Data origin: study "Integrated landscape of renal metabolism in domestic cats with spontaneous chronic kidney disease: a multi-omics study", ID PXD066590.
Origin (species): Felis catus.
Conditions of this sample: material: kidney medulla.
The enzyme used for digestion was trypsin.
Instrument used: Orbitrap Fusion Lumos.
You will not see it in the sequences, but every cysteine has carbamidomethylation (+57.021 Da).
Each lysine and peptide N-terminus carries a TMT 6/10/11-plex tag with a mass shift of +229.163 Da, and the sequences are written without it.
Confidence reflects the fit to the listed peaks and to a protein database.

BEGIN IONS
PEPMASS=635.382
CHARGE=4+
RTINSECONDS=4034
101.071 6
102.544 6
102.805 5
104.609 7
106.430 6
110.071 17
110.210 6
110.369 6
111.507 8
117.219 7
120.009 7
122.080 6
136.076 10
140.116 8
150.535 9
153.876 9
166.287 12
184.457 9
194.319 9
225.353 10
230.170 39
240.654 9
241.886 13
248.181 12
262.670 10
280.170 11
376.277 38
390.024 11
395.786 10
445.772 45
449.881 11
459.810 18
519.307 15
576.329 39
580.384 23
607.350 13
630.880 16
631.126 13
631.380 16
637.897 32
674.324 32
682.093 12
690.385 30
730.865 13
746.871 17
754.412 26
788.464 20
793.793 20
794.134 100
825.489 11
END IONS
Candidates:
#1 KTSDFNLDQLQGKK [very strong]
Mods: only the fixed ones | Elemental formula: C102[13C]16H196N24[15N]4O32 | Theoretical neutral mass: 2537.4989 Da | Share of listed intensity explained: 44% | Backbone bonds with an ion: 9 of 13 | Protein match: Serotransferrin (TF, A0ABI7XZV6)
Fragment assignments:
- Q immonium, 101.071
- tag ion, 230.170
- y1, 376.277
- y3++, 395.786
- b4++, 445.772
- y4++, 459.810
- b5++, 519.307
- b6++, 576.329
- y6++, 580.384
- prec-H2O++++, 630.880
- prec-NH3++++, 631.126
- prec-NH3++++ M+1, 631.380
- y7++, 637.897
- b8++, 690.385
- b9++, 754.412